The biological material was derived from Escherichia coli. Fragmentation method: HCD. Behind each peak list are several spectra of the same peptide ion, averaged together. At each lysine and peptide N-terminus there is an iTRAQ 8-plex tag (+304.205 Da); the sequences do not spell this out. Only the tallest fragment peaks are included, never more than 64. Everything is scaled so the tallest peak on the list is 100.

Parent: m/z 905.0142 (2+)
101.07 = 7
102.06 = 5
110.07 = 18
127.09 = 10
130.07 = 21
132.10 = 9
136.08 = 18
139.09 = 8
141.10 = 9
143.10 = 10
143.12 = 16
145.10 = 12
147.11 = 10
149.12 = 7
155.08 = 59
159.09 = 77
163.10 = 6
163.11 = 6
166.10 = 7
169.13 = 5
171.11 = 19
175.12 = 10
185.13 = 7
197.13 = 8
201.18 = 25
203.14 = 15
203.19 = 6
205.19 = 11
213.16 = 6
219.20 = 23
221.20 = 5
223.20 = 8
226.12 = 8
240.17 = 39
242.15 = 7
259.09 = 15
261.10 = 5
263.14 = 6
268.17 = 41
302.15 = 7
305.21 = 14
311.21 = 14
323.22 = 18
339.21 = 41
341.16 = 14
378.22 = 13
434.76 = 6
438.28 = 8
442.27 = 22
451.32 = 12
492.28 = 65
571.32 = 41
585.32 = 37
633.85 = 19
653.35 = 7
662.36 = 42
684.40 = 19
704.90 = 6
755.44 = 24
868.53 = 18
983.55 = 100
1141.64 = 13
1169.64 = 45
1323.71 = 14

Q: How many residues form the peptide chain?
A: Residues: 14.

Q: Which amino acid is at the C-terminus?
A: Leucine or isoleucine (L/I)

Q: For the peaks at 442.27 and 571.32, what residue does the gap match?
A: Subtraction gives 129.05, which matches the residue mass of glutamate (E) (129.04).

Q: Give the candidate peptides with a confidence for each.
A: HELALDWPGIAVAL
Match confidence: confident
Alternatives: none in contention

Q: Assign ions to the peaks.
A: 132.10 is y1, 203.14 is y2, 442.27 is b1, 571.32 is b2, 684.40 is b3, 755.44 is b4, 868.53 is b5, 983.55 is b6, 1169.64 is b7, 585.32 is b7++, 633.85 is b8++, 1323.71 is b9, 662.36 is b9++, 185.13 is y2-H2O, 653.35 is b9-H2O++, 1141.64 is a7, 127.09 is internal PG-CO, 143.12 is internal GI-CO, 155.08 is internal PG, 171.11 is internal GI, 242.15 is internal GIA, 268.17 is internal PGI, 339.21 is internal PGIA, 341.16 is internal WPG, 438.28 is internal PGIAV, 102.06 is E immonium, 110.07 is H immonium, 159.09 is W immonium, 305.21 is intact tag

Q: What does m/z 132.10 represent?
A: The peak at m/z 132.10 belongs to y1, i.e. the last residue (L), charge 1+.

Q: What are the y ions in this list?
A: y1 and y2.

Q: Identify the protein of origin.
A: Chaperone modulatory protein CbpM (cbpM, P63264), residues 61 to 74.